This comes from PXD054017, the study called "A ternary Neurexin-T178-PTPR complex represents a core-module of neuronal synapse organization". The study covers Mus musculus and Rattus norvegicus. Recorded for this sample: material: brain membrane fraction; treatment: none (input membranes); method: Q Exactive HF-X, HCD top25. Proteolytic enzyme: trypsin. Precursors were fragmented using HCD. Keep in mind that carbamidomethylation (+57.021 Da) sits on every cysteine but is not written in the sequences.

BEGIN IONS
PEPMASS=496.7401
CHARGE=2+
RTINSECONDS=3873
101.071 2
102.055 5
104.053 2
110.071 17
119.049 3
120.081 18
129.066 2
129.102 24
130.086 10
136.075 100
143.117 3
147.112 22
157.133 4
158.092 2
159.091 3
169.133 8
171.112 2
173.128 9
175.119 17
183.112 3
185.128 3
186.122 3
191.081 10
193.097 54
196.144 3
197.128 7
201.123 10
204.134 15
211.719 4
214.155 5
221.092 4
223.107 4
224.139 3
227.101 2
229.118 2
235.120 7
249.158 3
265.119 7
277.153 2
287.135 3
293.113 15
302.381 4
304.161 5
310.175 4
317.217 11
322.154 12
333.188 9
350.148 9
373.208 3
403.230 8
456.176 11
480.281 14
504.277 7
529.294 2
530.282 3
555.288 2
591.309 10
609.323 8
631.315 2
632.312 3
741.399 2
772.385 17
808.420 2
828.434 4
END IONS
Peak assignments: 102.055 immonium E, 129.102 y1-H2O, 130.086 y1-NH3, 136.075 immonium Y, 143.117 int. LG-CO, 147.112 y1, 171.112 int. LG, 186.122 y2-H2O, 193.097 a2, 204.134 y2, 221.092 b2, 249.158 int. YL-CO, 265.119 int. YE-CO, 277.153 int. YL, 293.113 int. YE, 317.217 y3, 456.176 int. YYE, 480.281 y4, 591.309 y5-H2O, 609.323 y5, 772.385 y6
Peptide candidates:
1) GYYEYLGK (prob. 0.99)
Formula: C48H65N9O14
Precursor mass error: +0.6 ppm
Share of listed intensity explained: 59%
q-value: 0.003
Observed mass: 991.466 Da
Residues whose order the peaks leave open: G1-Y2